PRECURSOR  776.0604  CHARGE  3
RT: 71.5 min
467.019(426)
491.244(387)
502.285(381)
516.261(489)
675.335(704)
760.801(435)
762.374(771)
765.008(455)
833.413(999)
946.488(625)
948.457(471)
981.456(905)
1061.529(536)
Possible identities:
#1 SHTVGLEDAAISQALASAAAAESR | 60%
Precursor neutral mass: 2325.159 Da
Ion assignments: 675.335 [y7], 762.374 [y8 +S], 833.413 [y9 +A], 946.488 [y10 +L], 981.456 [b10], 491.244 [b10 2+]

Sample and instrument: Origin (species): Aspergillus brasiliensis CBS 101740. Sample conditions: strain: CBS 101740; material: conidia; treatment: untreated control; dose: 0 J/cm2. Cleaved with trypsin. The spectra were recorded on Q Exactive HF.